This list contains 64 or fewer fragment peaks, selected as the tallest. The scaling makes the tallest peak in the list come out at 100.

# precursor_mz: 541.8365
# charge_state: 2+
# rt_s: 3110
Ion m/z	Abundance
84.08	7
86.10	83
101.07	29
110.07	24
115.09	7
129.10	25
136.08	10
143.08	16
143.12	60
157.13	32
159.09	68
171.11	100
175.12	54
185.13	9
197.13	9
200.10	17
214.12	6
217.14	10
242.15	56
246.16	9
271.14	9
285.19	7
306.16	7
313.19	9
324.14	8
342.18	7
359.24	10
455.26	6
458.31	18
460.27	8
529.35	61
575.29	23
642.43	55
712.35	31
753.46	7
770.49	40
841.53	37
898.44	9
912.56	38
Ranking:
#1 VAAAQLAVLAR 99%
Modified residues: none; Chemical formula: C48H87N15O13; Intensity explained: 76%; Bonds covered: 9 of 10; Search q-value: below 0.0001
Ion assignments: 86.10 is immonium L/I | 101.07 is immonium Q | 115.09 is internal-AA-CO | 143.08 is internal-AA | 143.12 is a2 | 157.13 is internal-LA-CO | 171.11 is b2 | 175.12 is y1 | 185.13 is internal-LA | 200.10 is internal-AQ | 214.12 is internal-AAA | 242.15 is b3 | 246.16 is y2 | 271.14 is internal-AAQ | 285.19 is a4 | 313.19 is b4 | 342.18 is internal-AAAQ | 359.24 is y3 | 458.31 is y4 | 529.35 is y5 | 642.43 is y6 | 753.46 is y7-NH3 | 770.49 is y7 | 841.53 is y8 | 912.56 is y9

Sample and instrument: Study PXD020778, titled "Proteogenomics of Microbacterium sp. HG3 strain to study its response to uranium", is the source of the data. The sample originates from Microbacterium sp. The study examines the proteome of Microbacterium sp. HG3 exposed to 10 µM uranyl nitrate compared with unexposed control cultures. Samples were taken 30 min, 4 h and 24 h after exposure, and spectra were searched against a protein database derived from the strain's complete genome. Sample conditions: strain: HG3. Cleavage enzyme: trypsin. Spectra from Q Exactive HF.